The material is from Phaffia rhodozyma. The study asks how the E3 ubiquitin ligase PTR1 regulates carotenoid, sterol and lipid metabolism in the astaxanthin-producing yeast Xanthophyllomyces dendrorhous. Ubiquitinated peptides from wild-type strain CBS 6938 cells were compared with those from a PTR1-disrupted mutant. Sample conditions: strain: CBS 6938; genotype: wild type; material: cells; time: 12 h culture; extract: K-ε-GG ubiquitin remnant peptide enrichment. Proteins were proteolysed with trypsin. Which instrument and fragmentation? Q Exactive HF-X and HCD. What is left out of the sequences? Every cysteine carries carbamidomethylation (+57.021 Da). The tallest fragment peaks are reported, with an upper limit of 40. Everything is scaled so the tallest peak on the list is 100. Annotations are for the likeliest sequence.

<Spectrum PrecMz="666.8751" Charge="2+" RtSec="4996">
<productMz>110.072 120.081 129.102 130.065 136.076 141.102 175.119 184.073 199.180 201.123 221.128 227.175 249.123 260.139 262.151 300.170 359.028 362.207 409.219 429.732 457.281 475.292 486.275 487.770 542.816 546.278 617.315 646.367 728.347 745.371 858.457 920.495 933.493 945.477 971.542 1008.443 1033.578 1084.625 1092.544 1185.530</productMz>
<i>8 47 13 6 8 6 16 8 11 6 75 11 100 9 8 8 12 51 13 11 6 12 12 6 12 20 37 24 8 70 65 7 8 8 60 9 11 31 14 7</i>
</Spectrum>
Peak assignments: 249.123: b2; 221.128: a2; 745.371: y6; 858.457: y7; 971.542: y8; 362.207: b3; 120.081: Imm-F; 617.315: y5; 1084.625: y9; 546.278: y4; 175.119: y1; 409.219: y3; 475.292: b4; 486.275: y8++; 542.816: y9++; 199.180: internal IL-CO; 227.175: internal IL; 429.732: y7++; 262.151: y2; 728.347: y6-NH3; 110.072: Imm-H; 457.281: b4-H2O
Call: TFILLQAHFSR (prob. 0.99)
Calculated mass: 1331.7350 Da; Error: +0.5 ppm; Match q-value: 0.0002; Organism: Phaffia rhodozyma; Order taken from the database: T1-F2